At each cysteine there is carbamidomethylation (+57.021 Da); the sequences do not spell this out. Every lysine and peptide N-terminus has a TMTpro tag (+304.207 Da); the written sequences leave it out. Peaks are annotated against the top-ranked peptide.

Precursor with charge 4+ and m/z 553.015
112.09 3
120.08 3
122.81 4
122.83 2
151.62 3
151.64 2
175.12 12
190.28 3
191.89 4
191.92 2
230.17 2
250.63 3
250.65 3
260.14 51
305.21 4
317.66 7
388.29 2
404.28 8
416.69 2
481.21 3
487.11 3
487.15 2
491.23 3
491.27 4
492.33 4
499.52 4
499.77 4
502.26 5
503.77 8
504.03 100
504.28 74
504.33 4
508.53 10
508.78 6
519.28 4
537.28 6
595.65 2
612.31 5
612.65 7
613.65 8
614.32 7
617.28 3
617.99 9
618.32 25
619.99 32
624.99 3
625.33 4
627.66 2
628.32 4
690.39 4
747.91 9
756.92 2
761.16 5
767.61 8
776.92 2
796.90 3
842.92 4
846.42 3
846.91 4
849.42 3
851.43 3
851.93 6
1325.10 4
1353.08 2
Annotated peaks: y1 +R 175.12, y4 +GMR 519.28, y4++ 260.14, y5++ +D 317.66, b1 +V 404.28, b3++ +FK 492.33, y4-NH3 502.26, y5-NH3 617.28, y7-H3PO4++ 416.69, y8-H3PO4++ 481.21, b8-H3PO4++ 796.90, immonium R-NH3 112.09, immonium F 120.08, tag ion 305.21
Likeliest peptide: VFKS[+79.9663]ES[+79.9663]EDGMRR, probability 99%
Chemical formula: C75[13C]14H149N21[15N]4O33P2S
Calculated monoisotopic mass: 2208.0297 Da
Backbone bonds with an ion: 5 of 11
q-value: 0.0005
Measured neutral mass: 2208.031 Da
Order not fixed by the main ion series: F2-K3, S4-E7, G9-R11

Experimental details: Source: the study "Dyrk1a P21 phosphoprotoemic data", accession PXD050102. The sample derives from Mus musculus. Peptides were produced with trypsin as the protease. Mass spectrometer: Orbitrap Fusion. Fragmentation method: HCD.